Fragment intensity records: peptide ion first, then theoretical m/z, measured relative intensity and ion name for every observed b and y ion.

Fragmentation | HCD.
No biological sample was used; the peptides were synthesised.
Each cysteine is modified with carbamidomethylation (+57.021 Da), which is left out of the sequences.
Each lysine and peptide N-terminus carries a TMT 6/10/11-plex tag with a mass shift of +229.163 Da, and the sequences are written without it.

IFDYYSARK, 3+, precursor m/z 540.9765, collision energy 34
```text
[302.211 2] "y3(2+)"
[343.254 8] "b1"
[345.727 2] "y4(2+)"
[376.276 10] "y1"
[427.258 2] "y5(2+)"
[490.323 3] "b2"
[508.790 100] "y6(2+)"
[566.303 3] "y7(2+)"
[605.350 41] "b3"
[623.327 3] "b8(2+)"
[639.838 12] "y8(2+)"
[768.413 11] "b4"
[931.476 2] "b5"
```

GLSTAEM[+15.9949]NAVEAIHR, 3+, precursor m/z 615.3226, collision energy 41
```text
[156.593 3] "y2(2+)"
[175.119 65] "y1"
[287.192 9] "b1"
[312.178 24] "y2"
[313.174 2] "y5(2+)"
[400.276 29] "b2"
[425.262 13] "y3"
[487.308 33] "b3"
[496.299 50] "y4"
[588.355 78] "b4"
[625.342 84] "y5"
[659.393 89] "b5"
[724.410 74] "y6"
[788.435 100] "b6"
[795.447 27] "y7"
[909.490 23] "y8"
[935.471 11] "b7"
[1056.526 2] "y9"
```

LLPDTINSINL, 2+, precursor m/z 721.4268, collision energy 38
```text
[132.102 10] "y1"
[246.145 20] "y2"
[343.254 22] "b1"
[359.229 1] "y3"
[456.338 69] "b2"
[553.391 1] "b3"
[668.418 47] "b4"
[769.466 100] "b5"
[882.550 38] "b6"
[996.593 16] "b7"
[1083.625 17] "b8"
[1196.709 3] "b9"
```

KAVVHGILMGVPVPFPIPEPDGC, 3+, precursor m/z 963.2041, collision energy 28
```text
[179.048 2] "y1"
[236.070 2] "y2"
[351.097 1] "y3"
[448.150 66] "y4"
[525.845 1] "b6(2+)"
[577.192 1] "y5"
[582.387 5] "b7(2+)"
[638.929 7] "b8(2+)"
[674.245 100] "y6"
[704.449 8] "b9(2+)"
[732.960 20] "b10(2+)"
[782.494 74] "b11(2+)"
[787.329 1] "y7"
[831.020 5] "b12(2+)"
[856.602 2] "b4"
[880.555 66] "b13(2+)"
[884.382 16] "y8"
[929.081 1] "b14(2+)"
[993.661 2] "b5"
[1002.615 26] "b15(2+)"
[1051.142 3] "b16(2+)"
[1107.684 57] "b17(2+)"
[1128.503 12] "y10"
[1163.766 2] "b7"
[1220.731 13] "b19(2+)"
[1276.851 1] "b8"
[1324.624 3] "y12"
[1407.891 1] "b9"
[1563.981 9] "b11"
[1760.102 3] "b13"
```

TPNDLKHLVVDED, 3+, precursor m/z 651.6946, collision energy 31
```text
[263.087 3] "y2"
[331.218 3] "b1"
[378.114 4] "y3"
[477.183 3] "y4"
[564.345 100] "b6(2+)"
[576.251 3] "y5"
[592.330 1] "y8(2+)"
[632.874 40] "b7(2+)"
[648.872 3] "y9(2+)"
[657.341 12] "b4"
[689.416 24] "b8(2+)"
[738.951 16] "b9(2+)"
[788.485 4] "b10(2+)"
[811.933 1] "y12(2+)"
[826.394 3] "y7"
[845.998 6] "b11(2+)"
```

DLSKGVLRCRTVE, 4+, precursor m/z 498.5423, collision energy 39
```text
[148.060 31] "y1"
[247.129 6] "y2"
[345.197 37] "b1"
[443.287 10] "b8(3+)"
[451.789 24] "b4(2+)"
[458.281 18] "b2"
[467.250 2] "y7(2+)"
[480.300 100] "b5(2+)"
[482.952 2] "y10(3+)"
[496.630 6] "b9(3+)"
[504.278 5] "y4"
[511.963 8] "y11(3+)"
[529.834 50] "b6(2+)"
[545.313 10] "b3"
[548.664 4] "b10(3+)"
[549.657 48] "y12(3+)"
[586.376 11] "b7(2+)"
[664.308 17] "y5"
[723.924 2] "y10(2+)"
[744.442 3] "b9(2+)"
[822.493 2] "b10(2+)"
```

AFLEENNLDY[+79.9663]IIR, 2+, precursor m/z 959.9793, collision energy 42
```text
[175.119 81] "y1"
[288.203 15] "y2"
[301.207 100] "b1"
[401.287 10] "y3"
[448.276 78] "b2"
[561.360 46] "b3"
[644.317 62] "y4"
[690.402 48] "b4"
[759.344 7] "y5"
[819.445 21] "b5"
[872.428 8] "y6"
[933.488 15] "b6"
[986.471 6] "y7"
[1047.531 17] "b7"
[1100.514 6] "y8"
[1160.615 3] "b8"
[1275.642 11] "b9"
```

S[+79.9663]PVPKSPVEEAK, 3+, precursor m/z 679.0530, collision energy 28
```text
[376.276 5] "y1"
[397.169 100] "b1"
[447.313 7] "y2"
[451.263 2] "y6(2+)"
[524.304 9] "b5(2+)"
[567.820 11] "b6(2+)"
[576.355 6] "y3"
[593.290 15] "b3"
[616.346 1] "b7(2+)"
[665.880 9] "b8(2+)"
[705.398 5] "y4"
[721.935 45] "y9(2+)"
[730.402 4] "b9(2+)"
[771.469 1] "y10(2+)"
[794.923 3] "b10(2+)"
[819.995 74] "y11(2+)"
[901.519 5] "y6"
[988.551 2] "y7"
```

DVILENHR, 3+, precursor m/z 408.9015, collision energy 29
```text
[156.593 2] "y2(2+)"
[175.119 20] "y1"
[213.614 6] "y3(2+)"
[278.135 4] "y4(2+)"
[312.178 10] "y2"
[334.677 11] "y5(2+)"
[345.197 27] "b1"
[426.221 32] "y3"
[444.266 100] "b2"
[555.263 58] "y4"
[557.350 80] "b3"
[668.347 38] "y5"
[670.434 13] "b4"
[799.476 3] "b5"
```

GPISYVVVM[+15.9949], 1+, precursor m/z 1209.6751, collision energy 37
```text
[166.053 3] "y1"
[265.122 2] "y2"
[287.192 22] "b1"
[384.244 8] "b2"
[497.328 35] "b3"
[584.361 85] "b4"
[747.424 100] "b5"
[846.492 91] "b6"
[945.561 46] "b7"
[1044.629 9] "b8"
```

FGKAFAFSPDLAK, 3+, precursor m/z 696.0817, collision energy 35
```text
[376.276 51] "y1"
[377.239 10] "b1"
[386.742 16] "y5(2+)"
[396.263 9] "b3(2+)"
[430.258 4] "y6(2+)"
[431.781 22] "b4(2+)"
[434.260 3] "b2"
[447.313 50] "y2"
[505.315 60] "b5(2+)"
[540.834 83] "b6(2+)"
[560.397 74] "y3"
[614.368 82] "b7(2+)"
[657.884 88] "b8(2+)"
[675.424 30] "y4"
[763.924 67] "b10(2+)"
[772.477 100] "y5"
[791.518 5] "b3"
[820.466 13] "b11(2+)"
[826.992 2] "y11(2+)"
[855.503 18] "y12(2+)"
[859.509 45] "y6"
[862.555 7] "b4"
[1006.577 26] "y7"
[1009.624 11] "b5"
[1077.614 17] "y8"
[1080.661 15] "b6"
[1224.683 8] "y9"
[1227.729 14] "b7"
[1295.720 5] "y10"
[1314.761 12] "b8"
[1526.841 4] "b10"
[1639.925 1] "b11"
```

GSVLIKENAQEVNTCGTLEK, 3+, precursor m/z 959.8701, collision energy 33
```text
[376.276 100] "y1"
[505.318 33] "y2"
[528.863 11] "b6(2+)"
[586.376 11] "b4"
[593.384 33] "b7(2+)"
[618.402 22] "y3"
[650.405 22] "b8(2+)"
[685.924 22] "b9(2+)"
[749.953 22] "b10(2+)"
[776.472 33] "y5"
[814.475 89] "b11(2+)"
[864.009 44] "b12(2+)"
[921.030 44] "b13(2+)"
[936.502 22] "y6"
[971.554 22] "b14(2+)"
[1037.550 44] "y7"
[1090.075 11] "y15(2+)"
[1130.604 11] "b17(2+)"
[1151.593 22] "y8"
[1251.667 22] "b19(2+)"
[1252.693 11] "y18(2+)"
```

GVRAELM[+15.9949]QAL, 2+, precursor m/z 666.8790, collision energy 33
```text
[132.102 10] "y1"
[203.139 20] "y2"
[371.724 20] "b5(2+)"
[428.266 10] "b6(2+)"
[501.784 20] "b7(2+)"
[565.813 80] "b8(2+)"
[601.332 100] "b9(2+)"
```

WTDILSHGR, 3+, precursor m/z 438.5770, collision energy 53
```text
[175.119 59] "y1"
[185.103 26] "y3(2+)"
[228.619 4] "y4(2+)"
[232.140 59] "y2"
[369.199 21] "y3"
[416.250 52] "b1"
[456.231 40] "y4"
[517.297 24] "b2"
[569.315 9] "y5"
[632.324 100] "b3"
[682.399 1] "y6"
```